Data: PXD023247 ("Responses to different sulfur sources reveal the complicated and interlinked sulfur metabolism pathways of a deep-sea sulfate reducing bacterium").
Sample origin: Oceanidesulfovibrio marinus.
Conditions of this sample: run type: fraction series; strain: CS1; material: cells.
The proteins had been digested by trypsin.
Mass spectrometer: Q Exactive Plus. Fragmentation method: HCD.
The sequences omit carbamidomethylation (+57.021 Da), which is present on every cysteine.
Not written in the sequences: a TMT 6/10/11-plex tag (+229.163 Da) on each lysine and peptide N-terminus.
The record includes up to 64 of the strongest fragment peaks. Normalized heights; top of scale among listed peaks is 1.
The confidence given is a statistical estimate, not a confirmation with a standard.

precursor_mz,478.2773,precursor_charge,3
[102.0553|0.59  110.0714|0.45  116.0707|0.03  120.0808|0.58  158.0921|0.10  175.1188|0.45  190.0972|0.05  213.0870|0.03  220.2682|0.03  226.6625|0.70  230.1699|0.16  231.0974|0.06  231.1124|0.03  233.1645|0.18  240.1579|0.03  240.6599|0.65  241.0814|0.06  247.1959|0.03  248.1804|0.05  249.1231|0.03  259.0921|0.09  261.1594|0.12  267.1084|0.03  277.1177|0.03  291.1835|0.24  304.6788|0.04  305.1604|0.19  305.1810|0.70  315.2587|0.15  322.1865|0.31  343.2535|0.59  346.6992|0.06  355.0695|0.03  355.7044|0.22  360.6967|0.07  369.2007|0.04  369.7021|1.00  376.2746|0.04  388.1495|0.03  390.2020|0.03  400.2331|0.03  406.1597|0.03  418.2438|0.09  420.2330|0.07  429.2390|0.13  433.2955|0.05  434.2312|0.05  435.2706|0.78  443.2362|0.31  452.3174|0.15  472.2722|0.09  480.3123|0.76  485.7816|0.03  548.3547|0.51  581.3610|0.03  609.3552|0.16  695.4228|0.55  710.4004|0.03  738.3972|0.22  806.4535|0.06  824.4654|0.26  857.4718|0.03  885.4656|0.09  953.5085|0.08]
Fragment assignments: 175.1188 y1; 322.1865 y2; 435.2706 y3; 548.3547 y4; 695.4228 y5; 824.4654 y6; 953.5085 y7; 343.2535 b1; 480.3123 b2; 240.6599 b2++; 609.3552 b3; 305.1810 b3++; 738.3972 b4; 369.7021 b4++; 885.4656 b5; 443.2362 b5++; 158.0921 y1-NH3; 305.1604 y2-NH3; 418.2438 y3-NH3; 806.4535 y6-H2O; 360.6967 b4-H2O++; 434.2312 b5-H2O++; 315.2587 a1; 452.3174 a2; 581.3610 a3; 710.4004 a4; 857.4718 a5; 472.2722 precursor-H2O+++; 231.0974 int(EE-CO); 233.1645 int(FI-CO); 241.0814 int(EE-H2O); 249.1231 int(EF-CO); 259.0921 int(EE); 261.1594 int(FI); 267.1084 int(HE); 277.1177 int(EF); 388.1495 int(EEF-H2O); 390.2020 int(EFI); 406.1597 int(EEF); 102.0553 Imm-E; 110.0714 Imm-H; 120.0808 Imm-F; 230.1699 cleaved tag
Candidate: LHEEFILFR
Confidence: 99%
Mods: only the fixed ones | Calculated monoisotopic mass: 1431.8077 Da | Matched intensity: 85% | Species: Oceanidesulfovibrio marinus | Order not fixed by the main ion series: none